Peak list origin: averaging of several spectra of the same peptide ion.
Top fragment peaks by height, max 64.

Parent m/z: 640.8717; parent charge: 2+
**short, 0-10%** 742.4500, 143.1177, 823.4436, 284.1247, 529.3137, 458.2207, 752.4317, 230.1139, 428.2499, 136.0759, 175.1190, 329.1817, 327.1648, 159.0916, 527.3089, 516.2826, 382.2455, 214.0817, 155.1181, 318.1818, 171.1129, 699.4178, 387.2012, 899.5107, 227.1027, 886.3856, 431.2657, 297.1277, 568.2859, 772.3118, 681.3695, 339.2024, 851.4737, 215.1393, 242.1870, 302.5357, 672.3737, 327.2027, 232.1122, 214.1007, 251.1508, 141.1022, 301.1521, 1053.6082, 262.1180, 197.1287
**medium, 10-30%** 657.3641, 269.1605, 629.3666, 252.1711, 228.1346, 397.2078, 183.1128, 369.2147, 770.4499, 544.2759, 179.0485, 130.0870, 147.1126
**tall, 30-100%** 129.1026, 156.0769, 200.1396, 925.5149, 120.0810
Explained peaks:
- 156.08: y1+
- 200.14: a2+
- 925.51: y8+
- 120.08: immonium F
- 657.36: int PEGIFL
- 269.16: y2+
- 228.13: b2+
- 397.21: int PEGI
- 544.28: int PEGIF
- 284.12: int PEG
- 529.31: y4+
- 752.43: b7+
- 527.31: y9++
- 382.25: y3+
- 318.18: int GIF
- 699.42: y6+
- 431.27: int GIFL
- 339.20: b3-NH3+
- 251.15: y2-H2O+
- 1053.61: y9+
Peptide: NLKPEGIFLLH (0.99)
PTMs: none; Formula: C61H97N15O15; Monoisotopic mass: 1279.7289 Da; Matched intensity: 46%; Taxon: Escherichia coli; Order not fixed by the main ion series: N1-L2, P4-E5, G6-I7

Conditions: This one is from Escherichia coli. The spectra were recorded with HCD fragmentation.